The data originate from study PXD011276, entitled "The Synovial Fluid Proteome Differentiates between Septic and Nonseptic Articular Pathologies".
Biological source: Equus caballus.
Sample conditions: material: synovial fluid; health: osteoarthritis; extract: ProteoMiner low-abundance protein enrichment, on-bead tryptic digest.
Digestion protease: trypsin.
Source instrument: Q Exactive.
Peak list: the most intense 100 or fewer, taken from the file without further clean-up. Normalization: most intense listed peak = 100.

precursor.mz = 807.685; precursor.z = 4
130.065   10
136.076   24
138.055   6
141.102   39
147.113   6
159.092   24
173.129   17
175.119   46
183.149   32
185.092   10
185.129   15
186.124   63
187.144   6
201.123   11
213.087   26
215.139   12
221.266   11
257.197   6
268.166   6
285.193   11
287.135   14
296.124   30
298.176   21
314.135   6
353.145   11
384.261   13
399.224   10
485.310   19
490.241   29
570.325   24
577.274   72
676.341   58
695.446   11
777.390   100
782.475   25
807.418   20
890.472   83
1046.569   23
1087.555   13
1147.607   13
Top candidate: (+57.02)-KVVTPLSPPTNLHLEANPDTGVLTVSWER
Reliability: 85%
Molecular formula: C144H231N39O45
Share of listed intensity explained: 78%
Protein match: Fibronectin (FN1, Q28377)
Species: Equus caballus
Observed mass: 3226.711 Da
Stretches of unproven order: P5-L6, P8-D19, G21-V22, W27-E28
Explained peaks:
y1 175.119
y3 490.241
y4 577.274
y5 676.341
y6 777.390
y7 890.472
y9 1046.569
y10 1147.607
b1 186.124
b2 285.193
b3 384.261
b4 485.310
b6 695.446
b7 782.475
y2-NH3 287.135
b2-NH3 268.166
a2 257.197
internal-VT-CO 173.129
internal-SP 185.092
internal-LT-CO 187.144
internal-VT 201.123
internal-PD 213.087
internal-LT 215.139
internal-PDT-H2O 296.124
internal-VTP 298.176
internal-PDT 314.135
internal-TPLS 399.224
immonium W 159.092